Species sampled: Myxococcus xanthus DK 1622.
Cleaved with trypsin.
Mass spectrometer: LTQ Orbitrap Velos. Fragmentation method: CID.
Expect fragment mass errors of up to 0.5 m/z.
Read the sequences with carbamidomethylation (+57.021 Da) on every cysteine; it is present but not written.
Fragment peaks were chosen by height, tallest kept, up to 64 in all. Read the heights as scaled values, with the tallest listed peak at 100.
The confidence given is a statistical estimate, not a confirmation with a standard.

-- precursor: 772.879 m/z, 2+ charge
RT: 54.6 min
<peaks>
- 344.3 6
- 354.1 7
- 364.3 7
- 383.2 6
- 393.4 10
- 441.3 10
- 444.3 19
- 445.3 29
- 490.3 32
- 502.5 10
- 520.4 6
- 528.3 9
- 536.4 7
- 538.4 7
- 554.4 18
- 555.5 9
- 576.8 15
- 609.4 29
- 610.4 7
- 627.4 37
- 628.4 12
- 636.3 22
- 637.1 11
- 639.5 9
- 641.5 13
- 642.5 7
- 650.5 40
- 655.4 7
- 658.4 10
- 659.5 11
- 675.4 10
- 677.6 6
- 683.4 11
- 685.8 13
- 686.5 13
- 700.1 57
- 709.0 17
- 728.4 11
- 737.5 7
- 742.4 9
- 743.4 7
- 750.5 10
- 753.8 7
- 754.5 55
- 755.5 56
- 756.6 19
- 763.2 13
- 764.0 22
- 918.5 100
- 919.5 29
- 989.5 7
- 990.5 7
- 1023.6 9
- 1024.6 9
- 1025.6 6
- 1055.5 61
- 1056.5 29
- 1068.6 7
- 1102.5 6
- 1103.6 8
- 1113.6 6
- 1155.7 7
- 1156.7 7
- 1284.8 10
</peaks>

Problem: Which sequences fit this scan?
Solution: MREELGSDHPFVK, 99%

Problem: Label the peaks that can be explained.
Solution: y3 393.4; y4 490.3; b4-H2O 528.3; y5-H2O 609.4; y5 627.4; y5 13C 628.4; b5-H2O 641.5; b11²⁺ 650.5; b5 659.5; b12²⁺ 700.1; y6 742.4; precursor-H2O²⁺ 764.0; b8 918.5; b8 13C 919.5; b9 1055.5; b9 13C 1056.5

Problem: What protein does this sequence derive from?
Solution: Dipeptidyl-peptidase (MXAN_3774, Q1D5W7), residues 459 to 471.

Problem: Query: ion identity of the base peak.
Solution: m/z 918.5 is assigned as b8, that is, the first 8 residues (MREELGSD), charge 1+.

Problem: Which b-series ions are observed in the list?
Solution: b5, b8, b9, b11 and b12.